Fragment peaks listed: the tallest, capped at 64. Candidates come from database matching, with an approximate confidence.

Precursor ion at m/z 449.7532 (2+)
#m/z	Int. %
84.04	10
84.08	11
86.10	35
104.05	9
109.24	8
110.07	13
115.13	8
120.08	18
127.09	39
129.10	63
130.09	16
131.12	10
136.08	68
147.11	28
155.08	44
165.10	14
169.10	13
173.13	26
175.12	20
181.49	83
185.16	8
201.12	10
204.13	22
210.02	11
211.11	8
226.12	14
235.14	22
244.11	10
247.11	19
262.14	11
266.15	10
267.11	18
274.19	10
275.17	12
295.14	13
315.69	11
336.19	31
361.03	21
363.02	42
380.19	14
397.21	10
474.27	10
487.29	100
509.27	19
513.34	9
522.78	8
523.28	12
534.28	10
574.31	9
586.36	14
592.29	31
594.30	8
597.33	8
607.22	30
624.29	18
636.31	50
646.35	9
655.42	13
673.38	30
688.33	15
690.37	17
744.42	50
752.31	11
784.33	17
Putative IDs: {"GPASVPSVGK": 0.99}
Molecular formula: C39H67N11O13 | Calculated mass: 897.4920 Da | Matched intensity: 35% | Cleavages seen: 6 of 9 | Species: Homo sapiens | Observed mass: 897.492 Da | Order not fixed by the main ion series: G1-P2, S4-V5, S7-V8
Peak assignments: y1 = 147.11 | y2 = 204.13 | y5 = 487.29 | y7 = 673.38 | y8 = 744.42 | b2 = 155.08 | b3 = 226.12 | b6 = 509.27 | y1-H2O = 129.10 | y1-NH3 = 130.09 | y5-H2O++ = 235.14 | b4-H2O = 295.14 | a2 = 127.09 | Imm-K-NH3 = 84.08

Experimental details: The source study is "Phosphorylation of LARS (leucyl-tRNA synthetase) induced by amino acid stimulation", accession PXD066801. The sample was prepared from Homo sapiens. The sample: strain: HEK293T; material: cells; genotype: overexpression of FLAG-tagged LARS; extract: anti-FLAG affinity purification, in-gel digest of LARS band. Protein cleavage by trypsin. The instrument was Orbitrap Eclipse.